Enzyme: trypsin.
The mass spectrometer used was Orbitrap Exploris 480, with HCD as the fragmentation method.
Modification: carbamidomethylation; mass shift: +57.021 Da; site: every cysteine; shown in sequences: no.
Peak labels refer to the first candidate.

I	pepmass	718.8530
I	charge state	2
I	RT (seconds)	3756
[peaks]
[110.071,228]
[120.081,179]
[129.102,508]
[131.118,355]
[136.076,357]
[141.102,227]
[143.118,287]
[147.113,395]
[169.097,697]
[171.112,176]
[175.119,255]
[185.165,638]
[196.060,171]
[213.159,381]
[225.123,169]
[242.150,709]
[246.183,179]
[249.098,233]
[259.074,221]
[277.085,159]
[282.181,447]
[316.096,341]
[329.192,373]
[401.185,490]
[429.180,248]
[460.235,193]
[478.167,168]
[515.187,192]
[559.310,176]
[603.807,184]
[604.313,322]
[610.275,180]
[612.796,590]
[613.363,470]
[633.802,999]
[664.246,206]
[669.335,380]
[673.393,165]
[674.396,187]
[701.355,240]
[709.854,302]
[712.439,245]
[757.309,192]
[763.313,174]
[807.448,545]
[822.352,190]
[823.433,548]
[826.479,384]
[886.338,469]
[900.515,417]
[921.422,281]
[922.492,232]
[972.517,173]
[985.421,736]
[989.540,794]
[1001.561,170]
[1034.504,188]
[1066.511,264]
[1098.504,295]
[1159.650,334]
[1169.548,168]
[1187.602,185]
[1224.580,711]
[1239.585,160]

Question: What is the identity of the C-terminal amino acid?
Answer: That is arginine (R).

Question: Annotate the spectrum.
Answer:
633.802  y11++
985.421  y8
709.854  parent-H2O++
1098.504  y9
143.118  a2
921.422  y8-CH4SO
175.119  y1
757.309  y6
822.352  y7-CH4SO
1034.504  y9-CH4SO
610.275  y5
120.081  F immonium
171.112  b2
1169.548  y10

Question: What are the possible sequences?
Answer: VAPAIVEM[Oxidation]GCFAR (prob. 99%)
Probable second peptide in the scan: EM[Oxidation]GIYNVGGPGVVK (2+), giving y1 147.113, y2 246.183, b2 277.085, y7 613.363, y8 712.439, y9 826.479, y10 989.540, y12 1159.650